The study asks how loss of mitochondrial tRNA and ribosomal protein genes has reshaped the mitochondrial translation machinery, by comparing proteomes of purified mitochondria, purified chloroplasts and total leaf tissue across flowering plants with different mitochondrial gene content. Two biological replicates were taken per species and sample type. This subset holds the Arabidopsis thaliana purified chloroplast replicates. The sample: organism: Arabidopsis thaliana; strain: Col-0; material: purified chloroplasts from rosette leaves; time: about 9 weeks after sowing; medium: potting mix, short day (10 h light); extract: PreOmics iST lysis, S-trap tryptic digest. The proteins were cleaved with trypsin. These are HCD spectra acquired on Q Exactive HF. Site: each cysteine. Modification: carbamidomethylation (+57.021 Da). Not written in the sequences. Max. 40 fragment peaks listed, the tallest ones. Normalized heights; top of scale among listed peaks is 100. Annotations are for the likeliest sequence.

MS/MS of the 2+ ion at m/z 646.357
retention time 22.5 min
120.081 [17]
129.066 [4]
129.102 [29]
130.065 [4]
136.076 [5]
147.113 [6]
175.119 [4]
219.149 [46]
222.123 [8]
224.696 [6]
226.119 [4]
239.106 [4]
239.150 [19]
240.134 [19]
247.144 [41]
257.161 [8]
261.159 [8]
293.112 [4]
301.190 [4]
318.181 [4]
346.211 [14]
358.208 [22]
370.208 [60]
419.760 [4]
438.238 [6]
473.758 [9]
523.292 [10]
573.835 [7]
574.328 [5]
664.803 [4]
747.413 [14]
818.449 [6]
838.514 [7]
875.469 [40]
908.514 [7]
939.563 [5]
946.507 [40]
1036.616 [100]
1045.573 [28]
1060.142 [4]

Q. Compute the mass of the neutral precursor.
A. It is 1290.699 Da, since (m/z − 1.00728) × 2 gives that value.

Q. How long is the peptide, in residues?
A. 13 residues long.

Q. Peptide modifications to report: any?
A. No reportable modification.

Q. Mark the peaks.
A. imm(F) (120.081); int. AG (129.066); y1 (175.119); a2 (219.149); b2 (247.144); int. FVA (318.181); b3 (346.211); y9^2+ (438.238); y10^2+ (473.758); y11^2+ (523.292); y7 (747.413); y8 (818.449); y9 (875.469); y10 (946.507); y11 (1045.573)

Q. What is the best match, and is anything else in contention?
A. VFVAGATGQTGKR
Confidence: very strong
Alternatives: none found

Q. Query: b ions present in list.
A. b2 and b3.

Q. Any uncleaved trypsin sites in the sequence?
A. No cut occurred after K12, so the count is 1.

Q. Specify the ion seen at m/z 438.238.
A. The signal at m/z 438.238 corresponds to y9^2+, namely the last 9 residues (GATGQTGKR), charge 2+.